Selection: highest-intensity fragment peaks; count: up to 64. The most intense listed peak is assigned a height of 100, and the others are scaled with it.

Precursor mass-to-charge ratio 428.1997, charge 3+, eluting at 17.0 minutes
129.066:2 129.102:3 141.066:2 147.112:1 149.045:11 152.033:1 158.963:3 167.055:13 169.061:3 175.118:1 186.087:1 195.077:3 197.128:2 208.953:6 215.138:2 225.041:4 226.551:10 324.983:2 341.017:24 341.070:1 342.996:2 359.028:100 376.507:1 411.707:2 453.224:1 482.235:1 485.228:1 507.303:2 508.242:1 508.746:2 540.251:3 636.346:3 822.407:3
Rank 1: GQQM(+15.99)GEEFRGK
Confidence: strong, 90%
Mods: oxidation on M4
Monoisotopic mass: 1281.5772 Da
Backbone bonds with an ion: 6 of 10
Observed mass: 1281.577 Da
Order not fixed by the main ion series: G1-Q2, G5-E6, F8-G10
Fragment ions:
129.102 → y1-H2O
147.112 → y1
169.061 → b2-NH3
186.087 → b2
411.707 → y7²⁺
453.224 → y8-CH4SO²⁺
485.228 → y8²⁺
507.303 → y4
540.251 → y9-H2O²⁺
636.346 → y5
822.407 → y7

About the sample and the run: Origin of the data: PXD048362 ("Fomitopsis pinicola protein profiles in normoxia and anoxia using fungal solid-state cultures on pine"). The sample derives from Fomitopsis pinicola. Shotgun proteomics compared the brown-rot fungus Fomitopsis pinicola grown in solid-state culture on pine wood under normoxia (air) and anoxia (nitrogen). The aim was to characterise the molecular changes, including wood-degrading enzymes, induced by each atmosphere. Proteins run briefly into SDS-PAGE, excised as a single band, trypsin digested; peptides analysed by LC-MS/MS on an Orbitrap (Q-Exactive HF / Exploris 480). For digestion, trypsin was used. Instrument used: Orbitrap Exploris 480.